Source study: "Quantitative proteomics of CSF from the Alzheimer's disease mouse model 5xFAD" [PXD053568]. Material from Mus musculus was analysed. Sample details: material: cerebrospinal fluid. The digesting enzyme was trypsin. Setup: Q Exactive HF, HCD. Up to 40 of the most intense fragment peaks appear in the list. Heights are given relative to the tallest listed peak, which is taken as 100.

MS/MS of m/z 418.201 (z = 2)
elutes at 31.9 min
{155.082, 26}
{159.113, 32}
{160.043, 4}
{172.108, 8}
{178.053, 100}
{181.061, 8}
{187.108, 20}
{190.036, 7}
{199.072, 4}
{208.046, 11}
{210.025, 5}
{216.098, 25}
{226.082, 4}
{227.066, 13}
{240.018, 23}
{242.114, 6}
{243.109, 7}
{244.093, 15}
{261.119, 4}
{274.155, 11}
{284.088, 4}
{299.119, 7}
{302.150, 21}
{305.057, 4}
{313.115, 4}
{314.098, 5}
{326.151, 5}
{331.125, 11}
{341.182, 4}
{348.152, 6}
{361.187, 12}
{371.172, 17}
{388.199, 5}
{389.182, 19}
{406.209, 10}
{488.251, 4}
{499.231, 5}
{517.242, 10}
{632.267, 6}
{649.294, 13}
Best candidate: VSPGFSQN (confidence 98%)
Chemical formula: C36H54N10O13 | Share of listed intensity explained: 35% | Bond coverage: 4 of 7 | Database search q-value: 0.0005 | Source protein: Autotaxin (Enpp2, Q9R1E6) | Location: 658-665 | Taxon: Mus musculus | Neutral mass: 834.387 Da | Residues the ladder does not order: V1-S2, P3-G4, Q7-N8
Identified fragments: 159.11 (a2+), 187.11 (b2+), 242.11 (int SPG), 243.11 (y2-H2O+), 244.09 (y2-NH3+), 261.12 (y2+), 302.15 (int PGF), 331.13 (y3-NH3+), 341.18 (b4+), 348.15 (y3+), 389.18 (int SPGF), 488.25 (b5+), 517.24 (int PGFSQ), 632.27 (y6-NH3+), 649.29 (y6+)